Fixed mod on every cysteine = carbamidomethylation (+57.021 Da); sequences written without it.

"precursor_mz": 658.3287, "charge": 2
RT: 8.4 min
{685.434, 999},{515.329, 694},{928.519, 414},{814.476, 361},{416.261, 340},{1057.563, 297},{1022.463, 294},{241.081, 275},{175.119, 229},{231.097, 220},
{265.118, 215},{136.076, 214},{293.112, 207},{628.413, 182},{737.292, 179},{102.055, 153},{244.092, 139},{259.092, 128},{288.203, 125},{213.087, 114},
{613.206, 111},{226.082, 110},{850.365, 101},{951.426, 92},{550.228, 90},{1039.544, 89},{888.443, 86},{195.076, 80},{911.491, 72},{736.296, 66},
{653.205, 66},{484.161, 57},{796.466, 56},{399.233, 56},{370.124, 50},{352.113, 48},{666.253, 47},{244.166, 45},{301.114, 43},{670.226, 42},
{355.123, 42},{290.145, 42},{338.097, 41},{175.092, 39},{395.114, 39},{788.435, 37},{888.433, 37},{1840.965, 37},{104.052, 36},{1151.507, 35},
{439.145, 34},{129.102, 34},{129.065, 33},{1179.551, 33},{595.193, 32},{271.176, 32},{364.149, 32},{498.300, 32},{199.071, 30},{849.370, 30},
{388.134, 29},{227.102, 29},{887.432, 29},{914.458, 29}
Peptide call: EEENEGIVQLR
Assignment confidence: 0.99
Runners-up: none
Formula: C54H90N16O22; Theoretical neutral mass: 1314.6416 Da; Mass error: +1.0 ppm; Matched intensity: 66%; Cleavages seen: 9 of 10; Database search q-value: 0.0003; Order not fixed by the main ion series: none
Fragment annotation:
y_1: 175.119
y_2: 288.203
y_3: 416.261
y_4: 515.329
y_5: 628.413
y_6: 685.434
y_7: 814.476
y_8: 928.519
y_9: 1057.563
b_2: 259.092
b_3: 388.134
y_2-NH3: 271.176
y_3-NH3: 399.233
y_4-NH3: 498.300
y_7-H2O: 796.466
y_8-NH3: 911.491
y_9-H2O: 1039.544
b_2-H2O: 241.081
b_3-H2O: 370.124
b_5-H2O: 613.206
b_6-H2O: 670.226
a_1: 102.055
a_2: 231.097
internal-EN-H2O: 226.082
internal-EN: 244.092
internal-NEG: 301.114
Likely also present: YEATIADMEDR (2+, m/z 657.29): y_2 290.145, b_2 293.112, b_3 364.149, y_4 550.228, y_6 736.296, y_7 849.370

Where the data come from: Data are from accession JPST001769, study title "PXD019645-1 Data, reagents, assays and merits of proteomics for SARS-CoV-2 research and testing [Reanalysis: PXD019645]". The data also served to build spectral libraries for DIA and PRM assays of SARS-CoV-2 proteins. Peptides were generated by digestion with trypsin. Acquired on Orbitrap Fusion Lumos.